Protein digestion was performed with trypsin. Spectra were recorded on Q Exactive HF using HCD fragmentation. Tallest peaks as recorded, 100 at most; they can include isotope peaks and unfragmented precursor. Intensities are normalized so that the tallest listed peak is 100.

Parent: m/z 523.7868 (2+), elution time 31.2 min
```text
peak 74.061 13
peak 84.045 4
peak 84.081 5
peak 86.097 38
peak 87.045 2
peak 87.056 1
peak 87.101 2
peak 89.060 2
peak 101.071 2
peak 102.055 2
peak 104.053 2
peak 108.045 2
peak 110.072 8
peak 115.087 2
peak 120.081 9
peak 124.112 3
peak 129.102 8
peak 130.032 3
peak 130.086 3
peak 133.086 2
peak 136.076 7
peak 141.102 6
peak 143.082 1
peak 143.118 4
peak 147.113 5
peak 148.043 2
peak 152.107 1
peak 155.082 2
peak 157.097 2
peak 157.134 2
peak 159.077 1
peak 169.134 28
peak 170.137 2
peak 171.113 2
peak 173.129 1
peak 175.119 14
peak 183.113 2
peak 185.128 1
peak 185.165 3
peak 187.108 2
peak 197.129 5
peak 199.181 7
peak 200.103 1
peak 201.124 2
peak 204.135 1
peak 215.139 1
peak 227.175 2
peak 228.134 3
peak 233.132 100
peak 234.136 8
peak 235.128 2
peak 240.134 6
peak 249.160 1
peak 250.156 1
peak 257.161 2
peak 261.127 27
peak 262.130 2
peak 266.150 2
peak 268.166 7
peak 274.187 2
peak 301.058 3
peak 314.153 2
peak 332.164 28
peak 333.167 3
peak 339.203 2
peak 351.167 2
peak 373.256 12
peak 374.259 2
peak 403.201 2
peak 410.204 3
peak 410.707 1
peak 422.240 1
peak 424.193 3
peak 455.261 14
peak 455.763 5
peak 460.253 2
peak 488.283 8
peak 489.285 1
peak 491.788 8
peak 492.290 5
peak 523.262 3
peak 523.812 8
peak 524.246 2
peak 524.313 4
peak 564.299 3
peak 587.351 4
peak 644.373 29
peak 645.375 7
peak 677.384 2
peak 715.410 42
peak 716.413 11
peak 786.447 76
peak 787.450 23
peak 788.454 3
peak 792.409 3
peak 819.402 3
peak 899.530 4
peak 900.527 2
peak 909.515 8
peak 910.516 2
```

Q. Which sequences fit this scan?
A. M[Oxidation]IAAGVDVVR - 0.99

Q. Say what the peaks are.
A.
imm(L/I) 86.10
imm(L/I) M+1 87.10
imm(M) 104.05
int AA-28 115.09
int GV-28 129.10
int AA 143.08
int GV 157.10
int IA-28 157.13
y1 175.12
int IA 185.13
b2-64 197.13
int AAG 200.10
int AGV 228.13
a2 233.13
a2 M+1 234.14
y2-17 257.16
b2 261.13
b2 M+1 262.13
b3-64 268.17
y2 274.19
b3-18 314.15
b3 332.16
b3 M+1 333.17
b4-64 339.20
y3 373.26
y3 M+1 374.26
b4 403.20
y4 488.28
y4 M+1 489.29
parent-64^2 491.79
parent-64^2 M+1 492.29
y5 587.35
y6 644.37
y6 M+1 645.38
y7 715.41
y7 M+1 716.41
y8 786.45
y8 M+1 787.45
y8 M+2 788.45
y9 899.53
y9 M+1 900.53

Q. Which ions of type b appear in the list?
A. b2, b3 and b4.

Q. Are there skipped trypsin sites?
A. No.

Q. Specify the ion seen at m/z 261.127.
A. It is b2 at m/z 261.127: the first 2 residues (MI), charge 1+.

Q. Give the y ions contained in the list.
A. y1, y2, y3, y4, y5, y6, y7, y8 and y9.